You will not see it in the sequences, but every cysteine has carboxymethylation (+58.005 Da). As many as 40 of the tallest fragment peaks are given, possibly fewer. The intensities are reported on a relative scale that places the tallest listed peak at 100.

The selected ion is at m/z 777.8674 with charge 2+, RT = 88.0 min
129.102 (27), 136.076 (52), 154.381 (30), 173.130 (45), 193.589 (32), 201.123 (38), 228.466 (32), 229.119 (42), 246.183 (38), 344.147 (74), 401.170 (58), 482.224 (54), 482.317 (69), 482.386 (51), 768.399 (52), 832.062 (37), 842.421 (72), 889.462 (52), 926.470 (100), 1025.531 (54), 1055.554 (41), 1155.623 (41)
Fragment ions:
y7 768.399
y9 926.470
y10 1025.531
b2 229.119
b3 344.147
b4 401.170
y1-H2O 129.102
a2 201.123
Imm-Y 136.076
Matches:
#1 (+27.99)-SLDGEVGTGQYATTK | doubtful
#2 S(+27.99)LDGEVGTGQYATTK | doubtful
Observed mass: 1553.720 Da

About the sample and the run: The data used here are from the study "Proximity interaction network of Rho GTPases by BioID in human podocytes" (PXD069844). Derived from Homo sapiens. Recorded for this sample: material: immortalized podocytes, streptavidin pulldown; treatment: BioID bait Rac1; genotype: wild type. The digestion used trypsin. Spectrometer: Orbitrap Fusion.